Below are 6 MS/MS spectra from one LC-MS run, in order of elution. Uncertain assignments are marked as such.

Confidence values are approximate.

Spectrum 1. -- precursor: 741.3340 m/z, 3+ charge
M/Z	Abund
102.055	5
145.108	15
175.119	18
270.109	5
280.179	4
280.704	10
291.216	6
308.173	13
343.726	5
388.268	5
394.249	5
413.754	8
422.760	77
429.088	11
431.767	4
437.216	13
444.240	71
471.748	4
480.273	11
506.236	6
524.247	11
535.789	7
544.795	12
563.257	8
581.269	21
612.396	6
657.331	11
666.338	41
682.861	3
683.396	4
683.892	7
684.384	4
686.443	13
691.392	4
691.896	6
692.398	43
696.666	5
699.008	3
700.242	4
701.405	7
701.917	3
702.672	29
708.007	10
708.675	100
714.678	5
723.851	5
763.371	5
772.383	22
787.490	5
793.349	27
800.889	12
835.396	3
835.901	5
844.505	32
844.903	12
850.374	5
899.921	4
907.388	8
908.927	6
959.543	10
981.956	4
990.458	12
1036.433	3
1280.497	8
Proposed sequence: [+144.1021]-YESGPDGGEEDGTGS[+79.9663]LK[+144.1021]R [95%]
Theoretical neutral mass: 2220.9780 Da; Precursor error: +1.0 ppm; Share of listed intensity explained: 64%; Neutral mass: 2220.980 Da; Order not shown by the fragments: P5-D6, E10-D11, G12-S15, L16-K17
Ions assigned:
E immonium	102.06
tag ion	145.11
y1	175.12
int GPD	270.11
a1	280.18
y3++	280.70
b1	308.17
y5-H3PO4++	343.73
y6-H3PO4++	394.25
y7-H3PO4++	422.76
b2	437.22
y7++	471.75
y8-H3PO4++	480.27
b3-H2O	506.24
b3	524.25
y9-H3PO4++	544.80
b4-H2O	563.26
b4	581.27
y12-H3PO4++	666.34
y5-H3PO4	686.44
precursor-H3PO4+++	708.68
y13-H3PO4++	723.85
y14-H3PO4++	772.38
y6-H3PO4	787.49
b6	793.35
y15-H3PO4++	800.89
y7-H3PO4	844.51
b7	850.37
b8	907.39
y17-H3PO4++	908.93
y8-H3PO4	959.54
b9	1036.43
b11	1280.50

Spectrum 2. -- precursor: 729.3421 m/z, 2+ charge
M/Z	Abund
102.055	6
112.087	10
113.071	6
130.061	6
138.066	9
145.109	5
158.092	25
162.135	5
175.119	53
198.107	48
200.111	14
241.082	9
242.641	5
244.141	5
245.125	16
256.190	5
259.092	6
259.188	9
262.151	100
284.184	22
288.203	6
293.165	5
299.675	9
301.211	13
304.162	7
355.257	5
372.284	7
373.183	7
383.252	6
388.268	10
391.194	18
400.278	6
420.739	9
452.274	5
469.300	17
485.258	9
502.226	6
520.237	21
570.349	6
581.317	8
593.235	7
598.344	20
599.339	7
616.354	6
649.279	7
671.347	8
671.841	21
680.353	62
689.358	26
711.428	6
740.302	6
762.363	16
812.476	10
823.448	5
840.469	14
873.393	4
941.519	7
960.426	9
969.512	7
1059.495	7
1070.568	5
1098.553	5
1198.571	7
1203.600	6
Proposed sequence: [+144.1021]-RVS[+79.9663]ELEEESR [99%]
Theoretical neutral mass: 1456.6681 Da; Precursor error: +1.1 ppm; Share of listed intensity explained: 63%; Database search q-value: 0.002; Neutral mass: 1456.670 Da; Order not shown by the fragments: S3-E4
Ions assigned:
E immonium	102.06
R-NH3 immonium	112.09
tag ion	145.11
y1-NH3	158.09
y1	175.12
int EE-H2O	241.08
y2-H2O	244.14
y2-NH3	245.13
int EE	259.09
y2	262.15
b1	301.21
a2	372.28
y3-H2O	373.18
b2-NH3	383.25
y3	391.19
b2	400.28
b6-H3PO4++	420.74
b3-H3PO4	469.30
b7-H3PO4++	485.26
y4-H2O	502.23
y4	520.24
b4-H3PO4	598.34
b4-H3PO4 isotope	599.34
y5	649.28
precursor-H3PO4++	680.35
b5-H3PO4	711.43
y6	762.36
b6-H3PO4	840.47
y7-H2O	873.39
y8-H3PO4	960.43
b7-H3PO4	969.51
y9-H3PO4	1059.50
b8-H3PO4	1098.55

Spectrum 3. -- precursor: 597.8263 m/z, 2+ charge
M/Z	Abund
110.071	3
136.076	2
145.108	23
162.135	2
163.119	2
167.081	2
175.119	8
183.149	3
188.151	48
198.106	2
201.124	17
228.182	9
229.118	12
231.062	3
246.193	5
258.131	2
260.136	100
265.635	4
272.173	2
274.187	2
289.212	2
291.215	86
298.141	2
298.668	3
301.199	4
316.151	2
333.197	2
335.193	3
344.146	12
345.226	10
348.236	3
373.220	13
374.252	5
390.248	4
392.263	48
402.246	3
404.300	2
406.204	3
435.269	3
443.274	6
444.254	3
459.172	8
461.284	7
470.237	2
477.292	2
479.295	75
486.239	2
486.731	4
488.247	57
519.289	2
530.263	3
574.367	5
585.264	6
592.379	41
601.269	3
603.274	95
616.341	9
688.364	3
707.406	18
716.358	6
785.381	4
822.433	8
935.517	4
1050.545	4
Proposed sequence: [+144.1021]-DLDDISTK[+144.1021] [99%]
Theoretical neutral mass: 1193.6383 Da; Precursor error: -0.2 ppm; Share of listed intensity explained: 79%; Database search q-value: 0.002; Neutral mass: 1193.638 Da; Order not shown by the fragments: none
Ions assigned:
tag ion	145.11
int IS	201.12
int LD	229.12
int DD	231.06
b1	260.14
y1-NH3	274.19
y1	291.22
int DIS-H2O	298.14
int DIS	316.15
int LDD	344.15
a2	345.23
b2	373.22
y2-H2O	374.25
y2	392.26
y3-H2O	461.28
b3-H2O	470.24
y3	479.30
b3	488.25
y4-H2O	574.37
b4-H2O	585.26
y4	592.38
b4	603.27
a5	688.36
y5	707.41
b5	716.36
b6-H2O	785.38
y6	822.43
y7	935.52

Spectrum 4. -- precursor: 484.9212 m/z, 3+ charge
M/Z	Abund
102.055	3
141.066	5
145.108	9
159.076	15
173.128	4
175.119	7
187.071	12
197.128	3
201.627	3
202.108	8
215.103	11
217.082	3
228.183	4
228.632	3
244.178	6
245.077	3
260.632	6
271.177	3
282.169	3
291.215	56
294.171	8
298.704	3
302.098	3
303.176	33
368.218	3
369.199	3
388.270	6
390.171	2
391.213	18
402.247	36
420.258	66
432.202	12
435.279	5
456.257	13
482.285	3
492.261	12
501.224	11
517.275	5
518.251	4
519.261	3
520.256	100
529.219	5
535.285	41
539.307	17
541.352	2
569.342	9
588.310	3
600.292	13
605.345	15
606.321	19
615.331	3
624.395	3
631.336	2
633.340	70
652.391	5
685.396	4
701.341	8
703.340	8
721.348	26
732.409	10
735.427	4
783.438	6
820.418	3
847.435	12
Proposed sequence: [+144.1021]-VM[+15.9949]EIVDADEK[+144.1021] [99%]
Theoretical neutral mass: 1451.7421 Da; Precursor error: -0.2 ppm; Share of listed intensity explained: 75%; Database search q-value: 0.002; Neutral mass: 1451.742 Da; Order not shown by the fragments: none
Ions assigned:
E immonium	102.06
tag ion	145.11
int DA-CO	159.08
int DA	187.07
y2-H2O++	201.63
int VD	215.10
int DE-CO	217.08
b1	244.18
int DE	245.08
y1	291.22
int DAD	302.10
int M[+15.9949]EI	390.17
b2	391.21
y2-H2O	402.25
y2	420.26
b3-CH4SO	456.26
a3	492.26
y3-H2O	517.28
b3	520.26
y3	535.29
b4-CH4SO	569.34
y4-H2O	588.31
a4	605.35
y4	606.32
b4-H2O	615.33
b4	633.34
y5-H2O	703.34
y5	721.35
b5	732.41
b6-CH4SO	783.44
y6	820.42
b6	847.44

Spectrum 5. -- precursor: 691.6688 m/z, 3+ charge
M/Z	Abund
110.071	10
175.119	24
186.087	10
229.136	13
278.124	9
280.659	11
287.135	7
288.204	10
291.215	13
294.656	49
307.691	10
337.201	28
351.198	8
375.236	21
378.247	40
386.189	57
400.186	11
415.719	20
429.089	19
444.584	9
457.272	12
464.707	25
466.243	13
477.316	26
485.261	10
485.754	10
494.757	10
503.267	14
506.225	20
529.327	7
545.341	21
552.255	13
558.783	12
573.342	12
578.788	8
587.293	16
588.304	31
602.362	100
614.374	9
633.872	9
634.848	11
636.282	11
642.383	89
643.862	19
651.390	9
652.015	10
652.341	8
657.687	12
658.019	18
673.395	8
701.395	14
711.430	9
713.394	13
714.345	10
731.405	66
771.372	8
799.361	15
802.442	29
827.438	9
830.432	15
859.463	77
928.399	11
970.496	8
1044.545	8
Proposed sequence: [+144.1021]-RSS[+79.9663]MIETGQGAEGGLSLR [75%]; or [+144.1021]-RS[+79.9663]SMIETGQGAEGGLSLR [25%]
Too few site-determining ions to place the modification firmly.
Neutral mass: 2071.985 Da
Ions assigned, assuming the first:
y1	175.12
int GQ	186.09
b3-H3PO4++	229.14
b3++	278.12
int TGQ	287.14
y2	288.20
b4-H3PO4++	294.66
b5-H3PO4++	351.20
y3	375.24
b5++	400.19
b6-H3PO4++	415.72
b6++	464.71
b7-H3PO4++	466.24
y10-H2O++	485.26
y10-NH3++	485.75
b8-H3PO4++	494.76
b7-H2O++	506.23
y5	545.34
b9-H3PO4++	558.78
b10-H3PO4++	587.29
b4-H3PO4	588.30
y6	602.36
b10++	636.28
b5-H3PO4	701.40
y7-H2O	713.39
y7	731.41
a5	771.37
b5	799.36
y8	802.44
b6-H3PO4	830.43
y9	859.46
y10-NH3	970.50
y11	1044.55

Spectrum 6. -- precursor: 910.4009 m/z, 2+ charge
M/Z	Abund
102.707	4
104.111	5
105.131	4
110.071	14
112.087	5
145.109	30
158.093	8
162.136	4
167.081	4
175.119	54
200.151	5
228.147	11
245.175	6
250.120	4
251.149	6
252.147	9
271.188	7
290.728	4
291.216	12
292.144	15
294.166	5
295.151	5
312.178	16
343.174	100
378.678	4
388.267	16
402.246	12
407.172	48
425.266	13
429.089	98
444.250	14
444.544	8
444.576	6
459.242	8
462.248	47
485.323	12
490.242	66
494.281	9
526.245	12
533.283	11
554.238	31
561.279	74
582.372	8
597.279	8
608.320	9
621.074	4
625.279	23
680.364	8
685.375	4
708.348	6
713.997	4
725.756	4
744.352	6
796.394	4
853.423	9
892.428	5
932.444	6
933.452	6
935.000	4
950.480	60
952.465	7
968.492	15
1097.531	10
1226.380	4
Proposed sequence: [+144.1021]-M[+15.9949]DFAFPGSTNS[+79.9663]LHR [90%]
Theoretical neutral mass: 1818.7882 Da; Precursor error: -0.5 ppm; Share of listed intensity explained: 61%; Neutral mass: 1818.787 Da; Order not shown by the fragments: F5-S11
Ions assigned:
H immonium	110.07
R-NH3 immonium	112.09
tag ion	145.11
y1-NH3	158.09
y1	175.12
b1	292.14
y2-H2O	294.17
y2-NH3	295.15
y2	312.18
b2-CH4SO	343.17
b2	407.17
y3	425.27
b3-CH4SO	490.24
y4-H3PO4	494.28
a3	526.25
b3	554.24
b4-CH4SO	561.28
a4	597.28
y5-H3PO4	608.32
b4	625.28
b5-CH4SO	708.35
y7-H3PO4	796.39
y8-H3PO4	853.42
y9-H3PO4	950.48
y10-H3PO4	1097.53

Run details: Source species: Homo sapiens. Quantitative phosphoproteomics comparing a metastatic clone of the colorectal cancer cell line HCT116 with its non-metastatic parent clone. Proteins were cut into peptides with trypsin. Instrument for these spectra: LTQ Orbitrap Velos.